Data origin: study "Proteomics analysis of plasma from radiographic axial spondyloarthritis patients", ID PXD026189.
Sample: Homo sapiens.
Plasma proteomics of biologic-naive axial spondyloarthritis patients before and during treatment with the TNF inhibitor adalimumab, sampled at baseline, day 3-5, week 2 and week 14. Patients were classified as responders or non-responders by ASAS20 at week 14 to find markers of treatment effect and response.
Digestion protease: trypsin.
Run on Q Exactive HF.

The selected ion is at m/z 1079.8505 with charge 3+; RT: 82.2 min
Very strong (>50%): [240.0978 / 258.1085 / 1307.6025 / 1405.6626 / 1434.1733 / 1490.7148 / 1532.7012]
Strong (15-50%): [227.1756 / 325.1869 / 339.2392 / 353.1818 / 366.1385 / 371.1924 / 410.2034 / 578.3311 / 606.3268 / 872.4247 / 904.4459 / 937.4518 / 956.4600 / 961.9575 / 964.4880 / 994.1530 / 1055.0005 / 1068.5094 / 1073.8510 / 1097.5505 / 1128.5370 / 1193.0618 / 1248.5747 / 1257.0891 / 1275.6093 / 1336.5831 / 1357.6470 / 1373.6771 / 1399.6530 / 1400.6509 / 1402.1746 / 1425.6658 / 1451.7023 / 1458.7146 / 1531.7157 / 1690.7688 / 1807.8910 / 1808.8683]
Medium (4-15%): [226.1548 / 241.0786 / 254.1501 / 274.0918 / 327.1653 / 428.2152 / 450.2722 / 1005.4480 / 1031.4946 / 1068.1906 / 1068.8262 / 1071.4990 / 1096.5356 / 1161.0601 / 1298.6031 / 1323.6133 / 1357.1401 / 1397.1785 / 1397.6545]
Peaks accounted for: 964.4880 y8; 1323.6133 y11 +ETE; 1451.7023 y12 +K; 1807.8910 y15 +NLE; 904.4459 y15++; 961.9575 y16++ +D; 1055.0005 y17++ +W; 1128.5370 y18++ +F; 1193.0618 y19++ +E; 1257.0891 y20++ +Q; 1307.6025 y21++ +T; 1357.1401 y22++ +V; 1405.6626 y23++ +P; 1434.1733 y24++ +G; 956.4600 y24+++; 1490.7148 y25++ +L; 994.1530 y25+++; 258.1085 b2 +EQ; 371.1924 b3 +L; 428.2152 b4 +G; 1096.5356 y18-CH4SO++; 1161.0601 y19-CH4SO++; 1248.5747 y20-NH3++; 1275.6093 y21-CH4SO++; 1373.6771 y23-CH4SO++; 1397.1785 y23-NH3++; 1402.1746 y24-CH4SO++; 1425.6658 y24-NH3++; 1458.7146 y25-CH4SO++; 240.0978 b2-H2O; 241.0786 b2-NH3; 353.1818 b3-H2O; 410.2034 b4-H2O; 606.3268 b6-H2O; 1298.6031 b11-NH3; 1073.8510 precursor-H2O+++; 254.1501 int GPV; 1357.6470 y22++ 13C
Likeliest peptide: EQLGPVTQEFWDNLEKETEGLRQEM(ox)SK
Assignment confidence: confident, 99%
Theoretical neutral mass: 3236.5296 Da
Mass error: +0.0 ppm
Explained intensity: 71%
Bonds covered: 14 of 26
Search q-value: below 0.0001
Neutral mass: 3236.530 Da